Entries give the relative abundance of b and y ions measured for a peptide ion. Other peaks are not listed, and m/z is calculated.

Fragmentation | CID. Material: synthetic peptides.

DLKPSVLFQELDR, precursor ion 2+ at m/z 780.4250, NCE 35
357.213 10 b3
403.230 10 y3
532.273 20 y4
602.322 110 y10 2+
640.366 30 b6
660.331 30 y5
666.370 190 y11 2+
722.912 460 y12 2+
753.451 30 b7
807.400 90 y6
900.519 10 b8
920.484 130 y7
1019.552 30 y8
1106.584 40 y9
1157.620 10 b10
1203.637 999 y10
1385.731 30 b12

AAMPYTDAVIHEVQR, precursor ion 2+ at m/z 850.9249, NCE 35
303.178 10 y2
402.246 30 y3
531.289 80 y4
584.309 30 y10 2+
665.841 10 y11 2+
668.347 220 y5
699.840 30 b13 2+
714.367 999 y12 2+
750.313 30 b7
779.888 260 y13 2+
781.432 200 y6
815.406 30 y14 2+
821.350 30 b8
880.500 70 y7
920.418 50 b9
951.537 120 y8
1033.502 30 b10
1066.564 70 y9
1167.612 80 y10
1170.561 50 b11
1299.604 30 b12
1330.675 20 y11
1398.672 30 b13
1427.728 90 y12
1526.731 20 b14

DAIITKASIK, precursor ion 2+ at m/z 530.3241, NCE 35
187.071 130 b2
260.197 20 y2
273.684 10 y5 2+
300.155 330 b3
324.208 10 y6 2+
347.229 40 y3
380.750 170 y7 2+
400.729 30 b8 2+
413.239 70 b4
418.266 130 y4
437.292 619 y8 2+
457.271 10 b9 2+
472.811 440 y9 2+
514.287 60 b5
546.361 160 y5
642.382 20 b6
647.409 789 y6
713.419 40 b7
760.493 999 y7
800.451 40 b8
873.577 100 y8
913.535 40 b9

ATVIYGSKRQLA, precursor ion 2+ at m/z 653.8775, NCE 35
272.160 90 b3
331.198 30 y3
351.716 20 y6 2+
380.227 20 y7 2+
385.245 160 b4
410.732 10 b8 2+
461.759 290 y8 2+
487.299 250 y4
488.782 30 b9 2+
518.301 430 y9 2+
548.308 70 b5
552.812 110 b10 2+
567.835 400 y10 2+
605.329 80 b6
609.354 709 b11 2+
615.394 160 y5
618.359 380 y11 2+
692.361 30 b7
702.426 170 y6
759.447 939 y7
820.456 20 b8
922.510 999 y8
976.557 80 b9
1035.595 210 y9
1134.663 30 y10

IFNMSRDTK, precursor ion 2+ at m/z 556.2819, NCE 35
248.160 330 y2
260.148 20 y4 2+
261.160 50 b2
375.203 50 b3
426.206 110 y7 2+
483.229 10 b8 2+
499.740 140 y8 2+
506.243 30 b4
519.289 60 y4
606.321 90 y5
737.361 80 y6
749.376 30 b6
851.404 270 y7
864.403 999 b7
965.451 80 b8
998.472 20 y8

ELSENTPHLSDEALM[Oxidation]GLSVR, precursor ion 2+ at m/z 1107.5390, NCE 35
361.219 50 y3
474.303 20 y4
531.325 130 y5
612.281 20 b11 2+
674.299 50 b6
678.360 80 y6
712.320 20 b13 2+
722.367 40 y13 2+
771.352 160 b7
791.444 40 y7
821.417 40 y15 2+
862.482 140 y8
878.438 120 y16 2+
908.411 519 b8
927.433 110 b17 2+
942.960 30 y17 2+
986.476 220 y18 2+
991.524 360 y9
1020.483 20 b19 2+
1021.495 260 b9
1043.018 230 y19 2+
1193.583 579 y11
1223.554 240 b11
1306.667 210 y12
1352.596 100 b12
1423.634 50 b13
1443.726 90 y13
1536.718 80 b14
1540.779 999 y14
1641.827 70 y15
1683.753 70 b15
1755.869 20 y16
1853.859 90 b17
1940.891 10 b18

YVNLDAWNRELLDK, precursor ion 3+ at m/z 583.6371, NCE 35
263.139 60 b2
377.182 20 b3
572.809 30 y9 2+
630.323 70 y10 2+
631.302 10 b10 2+
686.865 70 y11 2+
687.844 20 b11 2+
743.886 999 y12 2+
744.386 210 b12 2+
793.420 60 y13 2+

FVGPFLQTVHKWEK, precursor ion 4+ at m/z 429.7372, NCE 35
247.144 70 b2
352.526 20 y8 3+
364.198 20 y5 2+
390.221 50 y9 3+
401.218 50 b4
413.732 30 y6 2+
439.243 10 y10 3+
464.256 130 y7 2+
471.594 60 y11 3+
490.602 999 y12 3+
523.945 90 b13 3+
528.285 300 y8 2+
548.287 180 b5
584.827 130 y9 2+
658.362 70 y10 2+
661.371 20 b6
735.399 10 y12 2+

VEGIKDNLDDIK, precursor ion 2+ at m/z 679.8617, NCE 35
229.118 120 b2
260.197 450 y2
286.140 170 b3
375.224 160 y3
399.224 70 b4
480.753 100 y8 2+
490.251 60 y4
527.319 30 b5
537.295 40 y9 2+
550.267 80 b10 2+
565.806 959 y10 2+
603.335 40 y5
630.328 160 y11 2+
642.346 110 b6
717.378 210 y6
756.389 70 b7
832.405 519 y7
869.473 60 b8
960.500 569 y8
984.500 280 b9
1073.584 30 y9
1099.527 999 b10
1130.605 220 y10
1212.611 210 b11

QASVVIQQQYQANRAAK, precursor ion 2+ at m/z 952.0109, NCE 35
289.187 36 y3
386.203 89 b4
445.288 161 y4
485.272 107 b5
559.331 285 y5
589.307 36 y10 2+
598.356 71 b6
630.368 606 y6
653.337 89 y11 2+
709.879 214 y12 2+
726.414 143 b7
758.427 535 y7
759.413 678 y13 2+
807.921 54 b14 2+
808.947 268 y14 2+
843.440 161 b15 2+
852.463 642 y15 2+
854.473 125 b8
878.958 410 b16 2+
887.982 71 y16 2+
921.490 749 y8
982.532 71 b9
1049.549 606 y9
1145.595 107 b10
1177.607 839 y10
1273.654 196 b11
1305.666 999 y11
1344.691 71 b12
1418.750 820 y12
1458.734 36 b13
1517.818 268 y13
1614.835 54 b14
1616.887 71 y14
1685.872 36 b15
1703.919 18 y15
1756.909 18 b16

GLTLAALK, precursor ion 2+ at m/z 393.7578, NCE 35
171.113 60 b2
272.160 20 b3
308.705 20 y6 2+
331.234 10 y3
385.245 999 b4
402.271 30 y4
515.355 40 y5
616.403 240 y6
640.403 10 b7

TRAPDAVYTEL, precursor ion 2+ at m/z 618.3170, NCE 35
258.156 30 b2
261.145 70 y2
329.193 20 b3
362.192 150 y3
437.725 40 b8 2+
488.248 160 b9 2+
525.255 450 y4
541.273 50 b5
552.770 999 b10 2+
612.310 40 b6
695.361 20 y6
711.378 689 b7
874.442 410 b8
907.441 20 y8
975.489 230 b9
978.478 60 y9
1104.532 70 b10

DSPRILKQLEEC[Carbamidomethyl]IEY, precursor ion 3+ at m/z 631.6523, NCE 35
182.081 40 y1
311.124 30 y2
526.317 20 b9 2+
584.238 20 y4
590.838 30 b10 2+
655.359 20 b11 2+
682.388 30 b6
713.281 20 y5
735.375 90 b12 2+
791.917 500 b13 2+
845.945 20 y13 2+
856.438 999 b14 2+